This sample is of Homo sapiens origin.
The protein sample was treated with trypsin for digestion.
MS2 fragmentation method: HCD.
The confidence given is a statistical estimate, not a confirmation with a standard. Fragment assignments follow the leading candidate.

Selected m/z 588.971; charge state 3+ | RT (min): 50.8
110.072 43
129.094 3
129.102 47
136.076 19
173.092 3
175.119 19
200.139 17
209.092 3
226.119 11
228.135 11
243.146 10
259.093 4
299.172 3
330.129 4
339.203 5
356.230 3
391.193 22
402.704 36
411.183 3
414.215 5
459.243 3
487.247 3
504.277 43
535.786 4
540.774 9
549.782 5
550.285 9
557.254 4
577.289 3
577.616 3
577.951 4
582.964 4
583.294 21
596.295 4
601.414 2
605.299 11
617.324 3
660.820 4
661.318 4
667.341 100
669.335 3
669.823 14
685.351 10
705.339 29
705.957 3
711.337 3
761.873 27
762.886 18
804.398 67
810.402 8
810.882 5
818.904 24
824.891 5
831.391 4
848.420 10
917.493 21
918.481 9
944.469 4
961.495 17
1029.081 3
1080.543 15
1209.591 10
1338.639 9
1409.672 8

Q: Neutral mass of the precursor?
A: 1763.891 Da. Working: subtract the proton mass 1.00728 from the m/z, then multiply by 3.

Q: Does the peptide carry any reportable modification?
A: Modifications to report: none.

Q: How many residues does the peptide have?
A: Its length is 14 residues.

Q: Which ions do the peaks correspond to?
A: 667.341 y5 | 804.398 y6 | 504.277 y4 | 110.072 Imm-H | 402.704 y6++ | 705.339 y11++ | 761.873 y12++ | 818.904 y13++ | 391.193 y3 | 583.294 precursor-NH3+++ | 917.493 y7 | 136.076 Imm-Y | 175.119 y1 | 961.495 b8 | 200.139 NL-CO internal | 1080.543 y8 | 669.823 y10++ | 226.119 b2-NH3 | 228.135 NL internal | 605.299 y9++ | 685.351 b6 | 848.420 b7 | 1209.591 y9 | 243.146 b2 | 1338.639 y10 | 540.774 y8++ | 1409.672 y11 | 414.215 YLH internal | 549.782 b9++ | 339.203 b3-NH3 | 944.469 b8-NH3 | 831.391 b7-NH3 | 582.964 precursor-H2O+++ | 330.129 AEE internal | 661.318 y10-H2O++ M+1 | 596.295 y9-H2O++ | 660.820 y10-H2O++ | 259.093 EE internal | 299.172 NLA internal | 356.230 b3 | 487.247 y4-NH3 | 459.243 y7++

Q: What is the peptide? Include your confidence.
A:
1. KNLAEEYLHYLSER (0.99)